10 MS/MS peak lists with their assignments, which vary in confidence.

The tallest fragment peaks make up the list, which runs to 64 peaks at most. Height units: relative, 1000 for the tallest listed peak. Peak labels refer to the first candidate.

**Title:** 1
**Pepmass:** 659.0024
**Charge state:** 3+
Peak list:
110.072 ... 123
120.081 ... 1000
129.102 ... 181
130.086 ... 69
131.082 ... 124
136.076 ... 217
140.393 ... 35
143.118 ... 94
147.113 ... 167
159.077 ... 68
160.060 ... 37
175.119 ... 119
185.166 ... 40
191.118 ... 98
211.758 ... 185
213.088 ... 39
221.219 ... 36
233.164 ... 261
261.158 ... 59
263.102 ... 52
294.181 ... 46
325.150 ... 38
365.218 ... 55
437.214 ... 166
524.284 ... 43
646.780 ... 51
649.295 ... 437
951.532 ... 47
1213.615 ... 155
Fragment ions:
120.08,imm(F)
649.30,y5
437.21,y3
1213.62,b12
131.08,a2
110.07,imm(H)
175.12,y1
159.08,b2
263.10,int. FD
951.53,b10
213.09,int. PD
325.15,y5^2
Leading candidate: SASVLSHVAVFDIPDFDR
Certainty: strong, 90%
Chemical formula: C89H135N23O28 | Source protein: Probable phosphate butyryltransferase (yqiS, P54530) | Organism: Bacillus subtilis | Stretches of unproven order: S1-A2, S3-V10, F11-D12, P14-D15, F16-D17

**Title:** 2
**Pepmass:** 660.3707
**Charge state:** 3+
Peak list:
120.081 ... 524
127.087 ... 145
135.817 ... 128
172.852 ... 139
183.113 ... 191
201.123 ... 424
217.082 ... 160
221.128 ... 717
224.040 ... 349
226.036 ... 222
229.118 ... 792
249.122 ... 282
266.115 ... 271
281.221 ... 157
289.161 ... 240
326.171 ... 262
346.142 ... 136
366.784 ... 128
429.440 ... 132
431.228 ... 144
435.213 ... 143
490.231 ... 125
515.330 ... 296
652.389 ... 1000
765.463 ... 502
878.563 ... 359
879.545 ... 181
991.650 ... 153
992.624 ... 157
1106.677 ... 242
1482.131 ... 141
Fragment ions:
652.39,y5
229.12,b2
221.13,int. TF-28
120.08,imm(F)
765.46,y6
201.12,a2
878.56,y7
515.33,y4
249.12,int. TF
326.17,int. PLD
1106.68,y9
289.16,y2
217.08,int. DT
991.65,y8
Leading candidate: IDTFEGPLDLLLHLINR
Certainty: very strong, 99%
Chemical formula: C91H147N23O26 | Source protein: Segregation and condensation protein A (scpA, P35154) | Organism: Bacillus subtilis | Stretches of unproven order: I1-D2, T3-L8, N16-R17

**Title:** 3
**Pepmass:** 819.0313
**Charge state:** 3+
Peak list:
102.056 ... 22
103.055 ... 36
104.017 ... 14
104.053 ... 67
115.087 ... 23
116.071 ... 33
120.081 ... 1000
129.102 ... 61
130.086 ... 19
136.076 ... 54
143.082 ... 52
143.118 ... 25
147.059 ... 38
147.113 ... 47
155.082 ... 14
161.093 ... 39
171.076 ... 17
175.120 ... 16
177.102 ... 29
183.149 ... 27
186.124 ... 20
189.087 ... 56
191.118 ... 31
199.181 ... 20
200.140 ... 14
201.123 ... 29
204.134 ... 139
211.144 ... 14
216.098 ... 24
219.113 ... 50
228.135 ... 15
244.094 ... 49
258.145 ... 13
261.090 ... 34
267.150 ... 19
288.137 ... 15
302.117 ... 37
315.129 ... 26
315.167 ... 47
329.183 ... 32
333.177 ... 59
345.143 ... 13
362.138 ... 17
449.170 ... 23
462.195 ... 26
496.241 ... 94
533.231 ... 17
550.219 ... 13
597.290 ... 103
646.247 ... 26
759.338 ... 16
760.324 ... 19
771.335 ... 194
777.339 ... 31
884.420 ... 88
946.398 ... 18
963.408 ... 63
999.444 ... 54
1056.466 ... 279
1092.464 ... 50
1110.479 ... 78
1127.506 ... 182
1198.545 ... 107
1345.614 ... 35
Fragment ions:
120.08,imm(F)
1056.47,y9
771.34,y6
1127.51,y10
204.13,y2
1198.55,y11
597.29,y5
496.24,y4
884.42,y7
1110.48,b10
104.05,imm(M)
963.41,b9
129.10,y1-18
333.18,y3
189.09,b2
136.08,imm(Y)
999.44,y8
143.08,int. AA
219.11,int. FA
1092.46,b10-18
244.09,int. AGD
147.11,y1
315.17,y3-18
161.09,a2
302.12,b3-18
1345.61,y12
261.09,int. ME
329.18,int. TNI
191.12,int. FA-28
777.34,b7
315.13,int. AAGD
646.25,b6-18
216.10,int. TN
115.09,int. AA-28
449.17,b4
102.06,imm(E)
186.12,y2-18
760.32,b7-17
130.09,y1-17
171.08,b2-18
362.14,int. TME
759.34,b7-18
228.14,int. NI
288.14,int. IC[+71.0371]
200.14,int. NI-28
345.14,int. ETN
550.22,b5
Leading candidate: STMETNIEGFFAAGDIC[+71.0371]TYEGK
Certainty: strong, 90%
Source protein: Ferredoxin--NADP reductase 2 (yumC, O05268) | Organism: Bacillus subtilis

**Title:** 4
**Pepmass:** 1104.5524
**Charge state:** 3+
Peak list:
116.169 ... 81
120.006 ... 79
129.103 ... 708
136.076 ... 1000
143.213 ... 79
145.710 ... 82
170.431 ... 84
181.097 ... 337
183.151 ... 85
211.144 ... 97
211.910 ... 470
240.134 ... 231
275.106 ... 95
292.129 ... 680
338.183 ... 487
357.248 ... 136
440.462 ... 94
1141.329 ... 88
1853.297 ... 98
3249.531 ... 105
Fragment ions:
136.08,imm(Y)
292.13,b2
338.18,y2
211.14,int. PL
275.11,b2-17
183.15,int. PL-28
Leading candidate: YQKPLFIVENGLGAVDKVEEDGTIQDDYR
Certainty: weak, 60%

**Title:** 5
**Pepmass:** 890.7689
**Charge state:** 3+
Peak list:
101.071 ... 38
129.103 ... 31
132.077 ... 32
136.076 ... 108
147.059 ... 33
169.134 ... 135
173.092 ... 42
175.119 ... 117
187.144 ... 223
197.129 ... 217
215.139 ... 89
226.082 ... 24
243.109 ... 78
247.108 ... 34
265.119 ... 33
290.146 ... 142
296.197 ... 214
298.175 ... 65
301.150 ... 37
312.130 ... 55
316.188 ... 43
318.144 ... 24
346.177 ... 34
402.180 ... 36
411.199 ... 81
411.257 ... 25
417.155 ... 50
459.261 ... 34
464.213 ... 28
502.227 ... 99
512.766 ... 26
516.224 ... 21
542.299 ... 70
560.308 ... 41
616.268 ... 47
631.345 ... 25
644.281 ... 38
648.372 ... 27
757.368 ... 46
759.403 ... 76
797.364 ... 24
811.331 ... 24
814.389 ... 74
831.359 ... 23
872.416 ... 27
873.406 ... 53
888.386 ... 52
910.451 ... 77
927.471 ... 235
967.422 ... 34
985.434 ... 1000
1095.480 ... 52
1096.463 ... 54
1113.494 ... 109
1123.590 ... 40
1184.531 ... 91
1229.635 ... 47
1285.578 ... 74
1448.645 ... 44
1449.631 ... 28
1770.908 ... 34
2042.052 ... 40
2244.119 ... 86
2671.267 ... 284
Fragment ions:
985.43,y9
927.47,b8
197.13,int. PV
296.20,int. PVV
290.15,y2
169.13,int. PV-28
175.12,y1
1113.49,y10
136.08,imm(Y)
502.23,y4
1184.53,y11
243.11,b2
910.45,b8-17
1285.58,y12
814.39,b7
1096.46,y10-17
888.39,y8
1095.48,y10-18
417.16,b3
616.27,y5
757.37,b6
1448.65,y13
173.09,int. TA
560.31,int. PVVYT
1123.59,b10
101.07,imm(Q)
644.28,b5
301.15,int. TAQ
402.18,int. QC[+71.0371]V
247.11,int. YT-18
459.26,int. PVVY
967.42,y9-18
265.12,int. YT
464.21,int. YTAQ
872.42,y16^2
631.35,int. PVVYTA
226.08,b2-17
797.36,b7-17
831.36,y7
516.22,b4
Leading candidate: NQC[+71.0371]VQLGIPVVYTAQPGSQNPDDR
Certainty: strong, 90%
Source protein: Isochorismatase (dhbB, P45743) | Organism: Bacillus subtilis

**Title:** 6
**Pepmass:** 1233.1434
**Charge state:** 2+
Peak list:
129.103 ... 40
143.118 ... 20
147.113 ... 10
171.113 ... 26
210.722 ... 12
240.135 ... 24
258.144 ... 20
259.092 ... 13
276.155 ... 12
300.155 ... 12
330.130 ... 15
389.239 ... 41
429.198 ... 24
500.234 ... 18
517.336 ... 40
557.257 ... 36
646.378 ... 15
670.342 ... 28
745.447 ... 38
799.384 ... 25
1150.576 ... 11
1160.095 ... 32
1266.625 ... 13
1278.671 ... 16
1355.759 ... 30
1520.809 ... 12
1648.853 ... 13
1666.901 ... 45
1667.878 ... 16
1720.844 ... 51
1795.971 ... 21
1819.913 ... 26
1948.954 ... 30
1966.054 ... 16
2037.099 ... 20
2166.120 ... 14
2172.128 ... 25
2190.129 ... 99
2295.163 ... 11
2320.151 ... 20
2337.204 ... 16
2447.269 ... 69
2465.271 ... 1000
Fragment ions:
2465.27,precursor
2190.13,b20
1720.84,b16
1666.90,y14
389.24,y3
129.10,y1-18
517.34,y4
745.45,y6
557.26,b6
1160.10,b21^2
1948.95,b18
1355.76,y11
670.34,b7
171.11,b2
1819.91,b17
2172.13,b20-18
799.38,b8
429.20,b4
2037.10,y18
143.12,a2
258.14,y2-18
500.23,b5
1966.05,y17
330.13,int. EEA
646.38,y5
2166.12,y19
1266.63,b12
300.16,b3
276.16,y2
2295.16,y20
147.11,y1
Leading candidate: AVEEAGIEPVDRPEIDVEKIEK
Certainty: very strong, 99%
Chemical formula: C107H177N27O39 | Source protein: Trigger factor (tig, P80698) | Organism: Bacillus subtilis | Stretches of unproven order: A1-V2, P9-D11, P13-D16

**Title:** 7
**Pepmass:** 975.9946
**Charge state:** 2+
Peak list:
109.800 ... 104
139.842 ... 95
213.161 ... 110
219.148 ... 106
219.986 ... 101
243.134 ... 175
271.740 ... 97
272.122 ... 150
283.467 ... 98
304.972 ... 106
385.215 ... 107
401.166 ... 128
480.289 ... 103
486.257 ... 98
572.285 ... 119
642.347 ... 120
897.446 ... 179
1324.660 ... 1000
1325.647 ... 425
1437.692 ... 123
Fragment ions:
1324.66,y12
897.45,y7
243.13,int. IE
272.12,b3
572.29,y4
213.16,int. VI
385.22,b4
Leading candidate: GDVIELPSGSVPIDFSYR
Certainty: strong, 90%
Chemical formula: C88H135N21O29 | Source protein: GTP pyrophosphokinase (relA, O54408) | Organism: Bacillus subtilis | Stretches of unproven order: G1-V3, E5-L6, P7-V11, P12-D14, F15-R18

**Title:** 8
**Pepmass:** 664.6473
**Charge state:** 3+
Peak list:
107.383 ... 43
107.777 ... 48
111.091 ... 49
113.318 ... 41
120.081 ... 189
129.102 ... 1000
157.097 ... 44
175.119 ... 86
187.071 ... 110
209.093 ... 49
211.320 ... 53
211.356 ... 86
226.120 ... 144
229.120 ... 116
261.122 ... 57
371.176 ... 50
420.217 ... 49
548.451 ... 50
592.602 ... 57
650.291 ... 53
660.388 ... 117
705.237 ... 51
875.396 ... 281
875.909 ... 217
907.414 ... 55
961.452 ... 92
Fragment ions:
875.40,y13^2
226.12,b2-17
175.12,y1
650.29,y5
Leading candidate: KNPYYYLREDEATC[+71.0371]R
Certainty: weak, 60%

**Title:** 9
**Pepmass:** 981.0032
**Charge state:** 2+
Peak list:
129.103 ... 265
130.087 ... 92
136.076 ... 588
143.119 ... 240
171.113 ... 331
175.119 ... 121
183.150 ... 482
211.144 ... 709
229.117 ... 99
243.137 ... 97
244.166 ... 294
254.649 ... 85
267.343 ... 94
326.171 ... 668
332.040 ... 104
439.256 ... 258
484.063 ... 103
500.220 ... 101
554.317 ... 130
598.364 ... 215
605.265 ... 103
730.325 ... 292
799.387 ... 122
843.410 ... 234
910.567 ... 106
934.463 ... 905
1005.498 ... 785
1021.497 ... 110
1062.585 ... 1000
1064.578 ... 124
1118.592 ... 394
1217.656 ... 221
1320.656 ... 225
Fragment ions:
934.46,y9
1005.50,y10
211.14,b2
326.17,int. PLD
183.15,a2
1118.59,y11
730.33,int. PLDC[+71.0371]MV
129.10,y1-18
439.26,b4
843.41,b7
1217.66,y12
605.27,y6-18
500.22,int. PLDC[+71.0371]
229.12,int. LD
130.09,y1-17
Leading candidate: LPLDC[+71.0371]MVIAPLTGNSMSK
Certainty: strong, 90%
Source protein: Dipicolinate synthase subunit B (dpaB, Q04810) | Organism: Bacillus subtilis

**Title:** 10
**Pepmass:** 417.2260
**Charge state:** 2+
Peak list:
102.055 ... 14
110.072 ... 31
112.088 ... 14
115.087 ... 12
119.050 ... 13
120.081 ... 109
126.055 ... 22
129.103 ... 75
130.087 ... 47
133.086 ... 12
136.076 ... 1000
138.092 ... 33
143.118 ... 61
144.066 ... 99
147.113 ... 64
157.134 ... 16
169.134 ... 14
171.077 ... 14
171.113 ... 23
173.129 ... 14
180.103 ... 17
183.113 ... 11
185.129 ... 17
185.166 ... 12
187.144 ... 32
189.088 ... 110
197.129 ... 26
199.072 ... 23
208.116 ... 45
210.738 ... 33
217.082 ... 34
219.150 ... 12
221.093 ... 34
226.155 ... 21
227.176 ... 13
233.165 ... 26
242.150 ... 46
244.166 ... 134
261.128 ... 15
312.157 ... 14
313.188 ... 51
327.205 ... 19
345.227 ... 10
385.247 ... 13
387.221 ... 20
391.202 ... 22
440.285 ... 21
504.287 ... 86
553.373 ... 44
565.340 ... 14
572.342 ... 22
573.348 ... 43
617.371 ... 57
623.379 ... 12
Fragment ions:
244.17,y2
189.09,a2
504.29,y4
129.10,y1-18
147.11,y1
617.37,y5
130.09,y1-17
553.37,y5-64
217.08,b2
199.07,b2-18
391.20,y3
440.29,y4-64
226.16,y2-18
327.21,y3-64
312.16,b3-18
Leading candidate: DTLLM[+15.9949]PK
Certainty: very strong, 99%
Chemical formula: C36H64N8O12S | Source protein: Isoleucine--tRNA ligase (ileS, Q45477) | Organism: Bacillus subtilis | Stretches of unproven order: D1-T2

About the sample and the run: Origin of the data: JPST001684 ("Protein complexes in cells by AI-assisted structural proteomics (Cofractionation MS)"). Biological source: Bacillus subtilis subsp. subtilis str. 168. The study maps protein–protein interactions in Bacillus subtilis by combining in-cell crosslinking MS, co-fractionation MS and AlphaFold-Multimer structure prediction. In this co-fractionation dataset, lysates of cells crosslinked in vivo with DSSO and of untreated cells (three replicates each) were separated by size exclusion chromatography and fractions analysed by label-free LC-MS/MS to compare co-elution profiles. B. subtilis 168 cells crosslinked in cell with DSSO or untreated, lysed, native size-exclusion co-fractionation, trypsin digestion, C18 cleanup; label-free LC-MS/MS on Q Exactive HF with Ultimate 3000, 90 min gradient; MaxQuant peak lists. Proteolysis was carried out with trypsin.